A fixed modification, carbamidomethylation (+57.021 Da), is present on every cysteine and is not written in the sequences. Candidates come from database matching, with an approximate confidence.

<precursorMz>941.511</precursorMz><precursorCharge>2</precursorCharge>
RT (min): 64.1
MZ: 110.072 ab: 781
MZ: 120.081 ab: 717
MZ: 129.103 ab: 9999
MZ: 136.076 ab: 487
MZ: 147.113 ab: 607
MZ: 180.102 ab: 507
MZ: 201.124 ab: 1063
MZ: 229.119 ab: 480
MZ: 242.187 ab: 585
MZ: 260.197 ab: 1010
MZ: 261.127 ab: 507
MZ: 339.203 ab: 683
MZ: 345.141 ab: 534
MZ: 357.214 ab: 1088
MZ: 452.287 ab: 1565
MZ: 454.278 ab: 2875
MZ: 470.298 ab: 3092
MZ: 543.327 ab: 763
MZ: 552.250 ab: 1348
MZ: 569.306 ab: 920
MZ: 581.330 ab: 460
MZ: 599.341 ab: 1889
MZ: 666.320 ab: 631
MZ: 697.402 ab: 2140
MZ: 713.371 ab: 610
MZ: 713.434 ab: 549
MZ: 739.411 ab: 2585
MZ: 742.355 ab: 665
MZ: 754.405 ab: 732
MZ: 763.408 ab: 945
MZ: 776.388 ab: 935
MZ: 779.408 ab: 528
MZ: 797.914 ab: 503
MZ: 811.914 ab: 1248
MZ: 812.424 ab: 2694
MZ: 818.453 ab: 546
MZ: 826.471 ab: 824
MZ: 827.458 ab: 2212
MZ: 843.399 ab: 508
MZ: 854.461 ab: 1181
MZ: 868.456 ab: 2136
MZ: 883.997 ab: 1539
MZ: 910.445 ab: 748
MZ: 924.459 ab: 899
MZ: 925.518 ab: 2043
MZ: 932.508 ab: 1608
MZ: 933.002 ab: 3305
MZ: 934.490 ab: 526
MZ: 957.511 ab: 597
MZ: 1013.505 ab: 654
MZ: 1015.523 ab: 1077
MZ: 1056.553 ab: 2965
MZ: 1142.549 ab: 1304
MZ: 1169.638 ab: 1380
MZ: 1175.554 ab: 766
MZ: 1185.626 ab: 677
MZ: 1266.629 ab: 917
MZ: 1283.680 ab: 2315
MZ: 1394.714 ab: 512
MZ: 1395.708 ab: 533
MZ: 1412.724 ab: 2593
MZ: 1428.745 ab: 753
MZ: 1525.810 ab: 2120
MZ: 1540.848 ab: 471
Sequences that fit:
1) DIKLENLMLDKDGHIK | medium
2) DLKLENLMLDKDGHIK | very low
Observed mass: 1881.007 Da
Labelled peaks (first sequence): Imm-H 110.072, y1-H2O 129.103, y1 147.113, a2 201.124, b2 229.119, y2-H2O 242.187, y2 260.197, b3-H2O 339.203, b3 357.214, b4-H2O 452.287, y4 454.278, b4 470.298, y5 569.306, b5-H2O 581.330, b5 599.341, y6 697.402, y13-H2O++ 754.405, y13++ 763.408, b14++ 811.914, y7 812.424, y14-H2O++ 818.453, b7 826.471, y14++ 827.458, b15++ 868.456, y15++ 883.997, y8 925.518, parent-H2O++ 932.508, parent-NH3++ 933.002, b8 957.511, y9 1056.553, y10 1169.638, b10 1185.626, y11 1283.680, y12-H2O 1394.714, y12-NH3 1395.708, y12 1412.724, b12 1428.745, y13 1525.810

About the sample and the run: Species of origin: Homo sapiens. Recorded for this sample: material: bladder tissue; method: LC-MS/MS, Q Exactive HF. Proteins were cut into peptides with trypsin. Fragmentation was carried out by HCD.